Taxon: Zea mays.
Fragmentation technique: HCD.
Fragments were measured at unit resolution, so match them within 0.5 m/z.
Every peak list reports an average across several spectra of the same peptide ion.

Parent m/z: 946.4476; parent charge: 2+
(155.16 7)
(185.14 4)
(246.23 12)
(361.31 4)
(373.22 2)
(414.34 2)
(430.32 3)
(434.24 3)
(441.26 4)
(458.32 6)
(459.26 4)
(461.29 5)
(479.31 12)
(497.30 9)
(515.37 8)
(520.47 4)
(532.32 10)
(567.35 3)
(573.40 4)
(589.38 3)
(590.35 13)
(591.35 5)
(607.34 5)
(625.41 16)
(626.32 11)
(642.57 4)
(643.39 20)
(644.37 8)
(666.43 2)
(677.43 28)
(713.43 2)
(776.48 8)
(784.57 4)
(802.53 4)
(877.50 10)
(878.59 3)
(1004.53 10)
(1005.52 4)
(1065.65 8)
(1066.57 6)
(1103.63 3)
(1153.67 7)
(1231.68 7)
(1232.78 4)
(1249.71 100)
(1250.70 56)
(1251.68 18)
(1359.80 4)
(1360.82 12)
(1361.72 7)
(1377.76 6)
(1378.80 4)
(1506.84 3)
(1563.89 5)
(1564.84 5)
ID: GPSSGEQPSSTTVSAASDVK (0.99)
Modified residues: none
Formula: C76H126N22O34
Monoisotopic mass: 1890.8807 Da
Matched intensity: 74%
Bonds covered: 12 of 19
Residues whose order the peaks leave open: G1-P2, P8-S9, S10-T11, A15-S17, V19-K20
Peak identities:
| m/z | ion |
|---|---|
| 246.23 | y(2) |
| 361.31 | y(3) |
| 590.35 | y(6) |
| 677.43 | y(7) |
| 776.48 | y(8) |
| 877.50 | y(9) |
| 1065.65 | y(11) |
| 1249.71 | y(13) |
| 1377.76 | y(14) |
| 1506.84 | y(15) |
| 1563.89 | y(16) |
| 155.16 | b(2) |
| 515.37 | b(6) |
| 643.39 | b(7) |
| 430.32 | y(4)-H2O |
| 573.40 | y(6)-NH3 |
| 1231.68 | y(13)-H2O |
| 1359.80 | y(14)-H2O |
| 1360.82 | y(14)-NH3 |
| 497.30 | b(6)-H2O |
| 625.41 | b(7)-H2O or y(13)++ |
| 591.35 | y(6) isotope |
| 644.37 | b(7) isotope |
| 878.59 | y(9) isotope |
| 1066.57 | y(11) isotope |
| 1232.78 | y(13)-H2O isotope |
| 1250.70 | y(13) isotope |
| 1361.72 | y(14)-NH3 isotope |
| 1378.80 | y(14) isotope |
| 1564.84 | y(16) isotope |